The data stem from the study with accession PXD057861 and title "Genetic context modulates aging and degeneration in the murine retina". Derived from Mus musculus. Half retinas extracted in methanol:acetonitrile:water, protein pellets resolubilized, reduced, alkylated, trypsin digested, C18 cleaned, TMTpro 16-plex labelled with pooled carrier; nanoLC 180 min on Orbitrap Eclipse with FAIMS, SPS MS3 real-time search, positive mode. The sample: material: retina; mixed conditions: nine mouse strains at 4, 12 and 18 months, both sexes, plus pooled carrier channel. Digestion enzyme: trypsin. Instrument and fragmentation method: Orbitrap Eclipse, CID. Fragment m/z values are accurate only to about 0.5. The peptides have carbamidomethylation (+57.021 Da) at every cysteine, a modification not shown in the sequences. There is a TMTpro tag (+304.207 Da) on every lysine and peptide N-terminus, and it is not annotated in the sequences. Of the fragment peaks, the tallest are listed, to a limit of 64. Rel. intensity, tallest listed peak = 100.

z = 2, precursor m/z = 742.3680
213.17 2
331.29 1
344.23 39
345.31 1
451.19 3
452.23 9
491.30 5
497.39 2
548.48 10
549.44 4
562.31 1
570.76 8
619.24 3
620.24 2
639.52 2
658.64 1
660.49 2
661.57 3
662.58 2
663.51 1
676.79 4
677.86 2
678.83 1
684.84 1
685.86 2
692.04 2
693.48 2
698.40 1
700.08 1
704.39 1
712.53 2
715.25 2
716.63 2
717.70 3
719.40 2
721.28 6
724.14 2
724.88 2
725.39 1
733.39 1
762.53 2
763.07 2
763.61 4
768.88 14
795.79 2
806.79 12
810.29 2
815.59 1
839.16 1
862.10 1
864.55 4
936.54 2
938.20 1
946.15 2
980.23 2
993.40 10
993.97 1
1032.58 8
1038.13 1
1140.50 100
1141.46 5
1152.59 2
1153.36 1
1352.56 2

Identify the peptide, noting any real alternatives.
  FPAEDEFPDL (confidence 99%)

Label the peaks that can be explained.
y3 = 344.23; b1 = 452.23; y4 = 491.30; a4 = 721.28; b6 = 993.40; y9 = 1032.58; b7 = 1140.50; b7+i = 1141.46

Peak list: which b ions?
b1, b6 and b7.

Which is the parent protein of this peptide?
Creatine kinase B-type (Ckb, Q04447), residues 14 to 23.